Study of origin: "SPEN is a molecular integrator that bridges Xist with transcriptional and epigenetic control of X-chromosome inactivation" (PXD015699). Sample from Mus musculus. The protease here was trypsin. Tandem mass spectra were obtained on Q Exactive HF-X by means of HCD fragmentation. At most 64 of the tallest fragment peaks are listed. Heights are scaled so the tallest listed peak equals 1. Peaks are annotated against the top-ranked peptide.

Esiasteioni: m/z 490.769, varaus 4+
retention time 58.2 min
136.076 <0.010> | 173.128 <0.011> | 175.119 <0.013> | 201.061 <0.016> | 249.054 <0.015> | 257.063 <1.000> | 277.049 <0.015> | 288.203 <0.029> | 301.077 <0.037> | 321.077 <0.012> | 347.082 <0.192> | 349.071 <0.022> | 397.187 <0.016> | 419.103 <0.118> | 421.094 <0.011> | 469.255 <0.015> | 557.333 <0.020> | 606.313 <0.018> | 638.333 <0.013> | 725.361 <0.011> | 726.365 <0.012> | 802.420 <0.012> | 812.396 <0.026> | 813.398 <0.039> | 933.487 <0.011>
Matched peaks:
  175.12 y1
  469.26 y3
  606.31 y4
  802.42 b7
  933.49 y7
Top candidate: FVDRVANPKDVIHFFR
Estimated probability: 0.90
Modifications: none
Formula: C92H138N26O22
Calculated monoisotopic mass: 1959.0479 Da
Bonds covered: 5 of 15
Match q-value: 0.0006
Precursor neutral mass: 1959.047 Da
Order taken from the database: F1-N7, P8-K9, D10-I12